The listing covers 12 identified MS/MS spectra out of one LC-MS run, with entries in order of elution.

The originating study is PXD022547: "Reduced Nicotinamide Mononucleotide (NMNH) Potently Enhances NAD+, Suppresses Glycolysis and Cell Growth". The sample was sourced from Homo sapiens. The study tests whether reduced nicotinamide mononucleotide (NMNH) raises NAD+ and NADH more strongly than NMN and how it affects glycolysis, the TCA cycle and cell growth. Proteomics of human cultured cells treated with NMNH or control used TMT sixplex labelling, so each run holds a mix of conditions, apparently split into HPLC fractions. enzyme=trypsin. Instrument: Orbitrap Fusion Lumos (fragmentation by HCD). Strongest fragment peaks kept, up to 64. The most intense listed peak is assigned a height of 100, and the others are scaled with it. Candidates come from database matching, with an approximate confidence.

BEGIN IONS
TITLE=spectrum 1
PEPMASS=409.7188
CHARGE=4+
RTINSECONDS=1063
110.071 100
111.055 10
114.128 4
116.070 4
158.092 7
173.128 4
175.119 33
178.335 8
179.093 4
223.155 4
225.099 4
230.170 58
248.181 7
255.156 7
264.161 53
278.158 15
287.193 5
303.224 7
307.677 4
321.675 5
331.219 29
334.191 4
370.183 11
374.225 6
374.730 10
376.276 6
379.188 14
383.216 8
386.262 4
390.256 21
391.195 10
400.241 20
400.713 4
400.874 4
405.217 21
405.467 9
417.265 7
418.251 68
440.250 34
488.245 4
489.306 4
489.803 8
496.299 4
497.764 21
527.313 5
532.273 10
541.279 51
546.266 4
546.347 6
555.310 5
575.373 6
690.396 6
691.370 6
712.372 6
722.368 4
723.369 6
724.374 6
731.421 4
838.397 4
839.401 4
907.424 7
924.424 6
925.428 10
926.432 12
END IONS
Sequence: (+229.16)-TSHSDMK(+229.16)SER 0.99
Peak annotations: 110.071 Imm-H, 158.092 y1-NH3, 175.119 y1, 225.099 internal SH, 230.170 intact tag, 278.158 b3++, 303.224 a1, 321.675 b4++, 331.219 b1, 370.183 b5-H2O++, 374.730 y4++, 379.188 b5++, 390.256 a2, 391.195 y3, 400.241 b2-H2O, 405.217 precursor-H2O++++, 405.467 precursor-H2O++++ M+1, 418.251 b2, 440.250 y5++, 489.306 internal MK(+229.16), 497.764 y6++, 527.313 a3, 532.273 y7-H2O++, 541.279 y7++, 555.310 b3, 691.370 internal SDMK(+229.16), 722.368 b9-H2O++, 731.421 y4-NH3

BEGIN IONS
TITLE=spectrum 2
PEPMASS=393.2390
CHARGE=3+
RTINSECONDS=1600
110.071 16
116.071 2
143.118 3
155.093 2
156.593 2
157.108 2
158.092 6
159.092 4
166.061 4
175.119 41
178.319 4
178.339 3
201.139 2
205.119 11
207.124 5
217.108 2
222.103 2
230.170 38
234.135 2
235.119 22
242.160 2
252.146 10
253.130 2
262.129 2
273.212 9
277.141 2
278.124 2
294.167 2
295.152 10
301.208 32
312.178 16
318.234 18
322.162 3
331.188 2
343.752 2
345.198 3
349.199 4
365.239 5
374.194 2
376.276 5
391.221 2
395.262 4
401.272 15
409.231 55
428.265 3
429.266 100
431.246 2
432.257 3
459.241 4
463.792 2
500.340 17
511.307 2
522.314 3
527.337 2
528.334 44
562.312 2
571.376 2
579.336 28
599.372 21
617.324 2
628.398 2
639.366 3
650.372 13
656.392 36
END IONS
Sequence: (+229.16)-AQVAGLPHR 0.99
Peak annotations: 110.071 Imm-H, 156.593 y2++, 157.108 y1-H2O, 158.092 y1-NH3, 175.119 y1, 205.119 y3++, 207.124 internal PH-CO, 230.170 intact tag, 235.119 internal PH, 273.212 a1, 294.167 y2-H2O, 295.152 y2-NH3, 301.208 b1, 312.178 y2, 391.221 y3-H2O, 401.272 a2, 409.231 y3, 429.266 b2, 500.340 a3, 511.307 b3-NH3, 522.314 y4, 528.334 b3, 562.312 y5-NH3, 571.376 a4, 579.336 y5, 599.372 b4, 628.398 a5, 639.366 b5-NH3, 650.372 y6, 656.392 b5

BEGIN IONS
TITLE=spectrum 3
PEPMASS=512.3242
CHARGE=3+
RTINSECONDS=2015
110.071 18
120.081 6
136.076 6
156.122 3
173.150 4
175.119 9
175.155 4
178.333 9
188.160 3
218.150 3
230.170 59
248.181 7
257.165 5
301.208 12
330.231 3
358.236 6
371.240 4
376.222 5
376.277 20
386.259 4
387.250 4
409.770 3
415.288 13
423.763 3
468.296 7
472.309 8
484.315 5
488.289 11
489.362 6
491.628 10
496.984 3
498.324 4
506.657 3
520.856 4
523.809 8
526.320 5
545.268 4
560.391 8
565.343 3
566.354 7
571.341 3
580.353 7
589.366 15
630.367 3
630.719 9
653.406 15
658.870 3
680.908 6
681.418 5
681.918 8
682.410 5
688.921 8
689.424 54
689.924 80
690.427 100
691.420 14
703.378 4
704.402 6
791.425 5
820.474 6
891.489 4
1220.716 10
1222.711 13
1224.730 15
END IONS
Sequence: (+229.16)-QK(+229.16)MEAIK(+229.16) 0.90
Peak annotations: 230.170 intact tag, 330.231 a1, 358.236 b1, 376.277 y1, 423.763 b3++, 488.289 b4++, 489.362 y2, 506.657 precursor-NH3+++, 523.809 b5++, 560.391 y3, 571.341 b6-H2O++, 580.353 b6++, 589.366 y6++, 820.474 y5

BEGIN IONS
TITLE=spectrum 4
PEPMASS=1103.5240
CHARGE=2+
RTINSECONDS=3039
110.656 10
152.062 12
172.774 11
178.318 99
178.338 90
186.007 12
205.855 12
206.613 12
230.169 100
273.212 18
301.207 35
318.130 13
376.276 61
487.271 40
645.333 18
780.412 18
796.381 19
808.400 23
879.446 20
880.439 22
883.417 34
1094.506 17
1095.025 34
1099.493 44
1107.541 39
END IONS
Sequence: (+229.16)-AGEGTYALDSESC(+57.02)MEK(+229.16) 0.99
Peak annotations: 230.169 intact tag, 273.212 a1, 301.207 b1, 376.276 y1, 487.271 b3, 645.333 b5, 796.381 y4, 808.400 b6, 879.446 b7, 883.417 y5, 1094.506 precursor-H2O++, 1095.025 precursor-NH3++, 1099.493 y7, 1107.541 b9

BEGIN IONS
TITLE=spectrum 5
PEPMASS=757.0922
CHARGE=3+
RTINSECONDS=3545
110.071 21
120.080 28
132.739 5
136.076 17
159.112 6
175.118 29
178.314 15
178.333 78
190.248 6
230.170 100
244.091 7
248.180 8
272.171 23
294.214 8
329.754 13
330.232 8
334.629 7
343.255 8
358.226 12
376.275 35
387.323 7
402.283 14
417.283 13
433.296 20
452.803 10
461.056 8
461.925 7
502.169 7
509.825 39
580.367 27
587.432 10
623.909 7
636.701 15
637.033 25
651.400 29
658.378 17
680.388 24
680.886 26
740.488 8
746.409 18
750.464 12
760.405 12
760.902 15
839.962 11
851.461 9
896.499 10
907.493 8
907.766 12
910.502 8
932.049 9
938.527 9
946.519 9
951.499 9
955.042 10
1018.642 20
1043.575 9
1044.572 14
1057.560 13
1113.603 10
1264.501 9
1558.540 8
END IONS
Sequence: (+229.16)-K(+229.16)VFANPEDC(+57.02)VAFGK(+229.16) 0.99
Peak annotations: 120.080 Imm-F, 230.170 intact tag, 294.214 b1++, 376.275 y1, 417.283 b3++, 433.296 y2, 452.803 b4++, 509.825 b5++, 580.367 y3, 587.432 b1, 651.400 y4, 680.388 b8++, 680.886 b8++ M+1, 750.464 y5, 760.405 b9++, 760.902 b9++ M+1, 910.502 y6, 1018.642 b5

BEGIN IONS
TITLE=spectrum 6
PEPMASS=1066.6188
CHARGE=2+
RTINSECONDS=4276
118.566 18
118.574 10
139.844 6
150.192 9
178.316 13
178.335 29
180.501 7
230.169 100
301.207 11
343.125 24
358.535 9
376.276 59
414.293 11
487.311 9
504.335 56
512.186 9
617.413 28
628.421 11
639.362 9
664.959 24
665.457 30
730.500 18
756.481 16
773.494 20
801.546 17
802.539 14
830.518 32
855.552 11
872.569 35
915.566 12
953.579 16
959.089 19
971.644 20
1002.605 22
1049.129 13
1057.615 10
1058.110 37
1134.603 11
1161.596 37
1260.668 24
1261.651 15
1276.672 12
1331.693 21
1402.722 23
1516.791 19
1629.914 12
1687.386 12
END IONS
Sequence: (+42.01)-SSSGLNSEK(+229.16)VAALIQK(+229.16) 0.99
Peak annotations: 230.169 intact tag, 343.125 b4-H2O, 376.276 y1, 487.311 y2-NH3, 504.335 y2, 617.413 y3, 664.959 y8++, 665.457 y8++ M+1, 730.500 y4, 801.546 y5, 855.552 y6-NH3, 872.569 y6, 971.644 y7, 1057.615 precursor-H2O++, 1058.110 precursor-NH3++, 1161.596 b9, 1260.668 b10, 1331.693 b11, 1402.722 b12

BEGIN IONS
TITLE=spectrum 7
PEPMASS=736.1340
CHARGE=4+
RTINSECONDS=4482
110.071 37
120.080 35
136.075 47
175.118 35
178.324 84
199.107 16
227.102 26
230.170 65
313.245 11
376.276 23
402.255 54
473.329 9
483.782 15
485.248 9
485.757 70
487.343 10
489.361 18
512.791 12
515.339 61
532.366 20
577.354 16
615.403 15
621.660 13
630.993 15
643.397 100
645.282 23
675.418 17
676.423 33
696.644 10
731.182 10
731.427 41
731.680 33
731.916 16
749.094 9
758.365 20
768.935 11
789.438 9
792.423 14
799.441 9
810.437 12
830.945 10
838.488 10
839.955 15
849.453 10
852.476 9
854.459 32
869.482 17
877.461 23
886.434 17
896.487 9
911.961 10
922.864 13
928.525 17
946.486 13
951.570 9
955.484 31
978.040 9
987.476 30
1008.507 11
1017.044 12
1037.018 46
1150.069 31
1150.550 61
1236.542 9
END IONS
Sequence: (+229.16)-ATLQPEYSDK(+229.16)SLYTQLC(+57.02)FYR 0.99
Peak annotations: 120.080 Imm-F, 136.075 Imm-Y, 175.118 y1, 199.107 internal PE-CO, 227.102 internal PE, 230.170 intact tag, 402.255 b2, 485.248 y3, 487.343 a3, 515.339 b3, 615.403 a4, 643.397 b4, 645.282 y4, 758.365 y5, 830.945 b11-H2O++, 839.955 b11++, 852.476 b6-NH3, 854.459 y11++, 869.482 b6, 886.434 y6, 896.487 b12++, 911.961 y12++, 946.486 y13-H2O++, 955.484 y13++, 978.040 b13++, 987.476 y7, 1037.018 y14++, 1150.069 y16++, 1150.550 y8

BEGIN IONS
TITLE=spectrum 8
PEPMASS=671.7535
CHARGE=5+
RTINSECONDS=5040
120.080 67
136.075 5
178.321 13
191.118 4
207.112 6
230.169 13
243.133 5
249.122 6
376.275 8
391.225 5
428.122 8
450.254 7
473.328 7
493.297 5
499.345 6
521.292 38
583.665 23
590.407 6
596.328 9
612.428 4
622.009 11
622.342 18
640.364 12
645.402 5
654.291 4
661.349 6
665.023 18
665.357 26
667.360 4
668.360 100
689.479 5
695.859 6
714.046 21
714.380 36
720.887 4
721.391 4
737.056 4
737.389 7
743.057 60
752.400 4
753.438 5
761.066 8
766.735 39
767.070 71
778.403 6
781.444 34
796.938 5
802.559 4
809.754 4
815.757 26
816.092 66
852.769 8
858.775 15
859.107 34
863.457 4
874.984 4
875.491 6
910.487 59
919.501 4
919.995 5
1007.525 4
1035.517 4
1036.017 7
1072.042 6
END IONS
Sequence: (+229.16)-GYAFIEFASFEDAK(+229.16)EALNSC(+57.02)NK(+229.16)R 0.99
Peak annotations: 120.080 Imm-F, 136.075 Imm-Y, 230.169 intact tag, 243.133 internal IE, 450.254 b2, 493.297 a3, 521.292 b3, 583.665 y11+++, 596.328 y8++, 622.009 y12+++, 622.342 y12+++ M+1, 640.364 a4, 665.023 y13+++, 665.357 y13+++ M+1, 668.360 b4, 714.046 y14+++, 714.380 y14+++ M+1, 743.057 y15+++, 766.735 y16+++, 767.070 y16+++ M+1, 781.444 b5, 815.757 y17+++, 816.092 y17+++ M+1, 858.775 y18+++, 859.107 y18+++ M+1, 910.487 b6, 1007.525 y6

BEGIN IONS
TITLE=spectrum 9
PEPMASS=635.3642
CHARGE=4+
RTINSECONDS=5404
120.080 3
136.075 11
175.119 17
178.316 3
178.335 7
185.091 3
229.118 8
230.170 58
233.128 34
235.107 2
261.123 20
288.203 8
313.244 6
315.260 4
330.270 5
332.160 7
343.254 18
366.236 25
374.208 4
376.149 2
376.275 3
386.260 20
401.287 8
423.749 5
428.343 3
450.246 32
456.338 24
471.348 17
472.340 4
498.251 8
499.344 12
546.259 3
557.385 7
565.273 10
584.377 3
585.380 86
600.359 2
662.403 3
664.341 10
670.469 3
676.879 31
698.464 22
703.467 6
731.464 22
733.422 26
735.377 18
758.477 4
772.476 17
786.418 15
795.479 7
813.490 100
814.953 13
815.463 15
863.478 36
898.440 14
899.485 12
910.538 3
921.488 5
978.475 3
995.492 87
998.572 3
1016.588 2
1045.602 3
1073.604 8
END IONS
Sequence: (+229.16)-LLEIDPYLK(+229.16)PYAVDFQR 0.99
Peak annotations: 120.080 Imm-F, 136.075 Imm-Y, 175.119 y1, 229.118 internal ID, 230.170 intact tag, 233.128 internal PY-CO, 235.107 internal YA, 261.123 internal PY, 315.260 a1, 332.160 internal PYA, 343.254 b1, 374.208 internal PYL, 376.149 internal DPY, 428.343 a2, 450.246 y3, 456.338 b2, 471.348 internal LK(+229.16), 498.251 y8++, 546.259 internal PYAVD, 557.385 a3, 565.273 y4, 585.380 b3, 664.341 y5, 670.469 a4, 676.879 y9++, 698.464 b4, 731.464 internal PYLK(+229.16), 733.422 y10++, 735.377 y6, 772.476 b9++, 795.479 b5-H2O, 813.490 b5, 814.953 y11++, 863.478 y12++, 898.440 y7, 910.538 b6, 978.475 y8-NH3, 995.492 y8, 1073.604 b7

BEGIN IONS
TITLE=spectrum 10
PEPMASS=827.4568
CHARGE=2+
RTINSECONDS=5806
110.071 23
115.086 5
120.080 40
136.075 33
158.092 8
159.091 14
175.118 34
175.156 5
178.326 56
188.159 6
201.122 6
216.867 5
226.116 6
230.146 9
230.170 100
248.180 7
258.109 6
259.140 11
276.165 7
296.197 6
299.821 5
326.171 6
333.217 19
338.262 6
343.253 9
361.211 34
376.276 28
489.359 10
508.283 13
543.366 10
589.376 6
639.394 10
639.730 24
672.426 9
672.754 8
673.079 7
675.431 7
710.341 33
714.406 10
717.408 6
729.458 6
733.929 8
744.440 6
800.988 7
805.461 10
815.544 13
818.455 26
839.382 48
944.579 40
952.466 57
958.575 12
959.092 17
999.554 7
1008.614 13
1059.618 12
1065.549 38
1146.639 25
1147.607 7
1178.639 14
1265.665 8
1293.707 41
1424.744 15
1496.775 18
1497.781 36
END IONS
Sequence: (+229.16)-MFSDEILLSLTR 0.99
Peak annotations: 120.080 Imm-F, 158.092 y1-NH3, 175.118 y1, 201.122 internal LS, 230.170 intact tag, 259.140 y2-NH3, 276.165 y2, 333.217 a1, 361.211 b1, 508.283 b2, 589.376 y5, 710.341 b4, 815.544 y7, 818.455 precursor-H2O++, 839.382 b5, 944.579 y8, 952.466 b6, 1059.618 y9, 1065.549 b7, 1146.639 y10, 1178.639 b8, 1265.665 b9, 1293.707 y11

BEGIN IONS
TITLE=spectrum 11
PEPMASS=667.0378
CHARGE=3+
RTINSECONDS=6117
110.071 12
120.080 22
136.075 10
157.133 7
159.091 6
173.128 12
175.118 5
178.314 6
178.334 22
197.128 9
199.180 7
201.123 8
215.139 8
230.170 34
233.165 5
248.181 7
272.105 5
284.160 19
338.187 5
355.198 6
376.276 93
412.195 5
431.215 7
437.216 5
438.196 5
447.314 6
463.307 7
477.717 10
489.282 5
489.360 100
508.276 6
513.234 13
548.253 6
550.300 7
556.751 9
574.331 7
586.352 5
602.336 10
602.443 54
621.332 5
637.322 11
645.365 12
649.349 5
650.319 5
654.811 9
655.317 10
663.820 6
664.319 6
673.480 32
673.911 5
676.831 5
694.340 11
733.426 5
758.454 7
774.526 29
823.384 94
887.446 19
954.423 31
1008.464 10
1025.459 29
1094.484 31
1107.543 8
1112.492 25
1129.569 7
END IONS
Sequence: (+229.16)-MFEGEMASLTAILK(+229.16) 0.99
Peak annotations: 120.080 Imm-F, 173.128 internal SL-CO, 197.128 internal LT-H2O, 201.123 internal SL, 215.139 internal LT, 230.170 intact tag, 376.276 y1, 489.360 y2, 508.276 b2, 602.443 y3, 637.322 b3, 673.480 y4, 694.340 b4, 774.526 y5, 823.384 b5, 954.423 b6, 1025.459 b7, 1094.484 b8-H2O, 1112.492 b8

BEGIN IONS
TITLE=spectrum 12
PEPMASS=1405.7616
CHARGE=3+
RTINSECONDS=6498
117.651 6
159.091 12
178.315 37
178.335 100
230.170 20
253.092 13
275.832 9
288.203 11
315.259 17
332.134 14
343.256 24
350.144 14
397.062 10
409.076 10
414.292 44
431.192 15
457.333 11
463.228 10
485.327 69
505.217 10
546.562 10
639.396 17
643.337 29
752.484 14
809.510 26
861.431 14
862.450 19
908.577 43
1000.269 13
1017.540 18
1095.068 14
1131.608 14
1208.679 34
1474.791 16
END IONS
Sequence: (+229.16)-IAAPGIGVWNPAFDVTPHDLITGGIITELGVFAPEELR 0.90
Peak annotations: 159.091 Imm-W, 230.170 intact tag, 253.092 internal HD, 288.203 y2, 315.259 a1, 343.256 b1, 350.144 internal PHD, 414.292 b2, 431.192 internal PAFD, 457.333 a3, 463.228 internal PHDL, 485.327 b3, 639.396 b5, 643.337 y5, 752.484 b6, 809.510 b7, 861.431 y7, 908.577 b8, 1017.540 y9, 1131.608 y21-H2O++, 1208.679 b10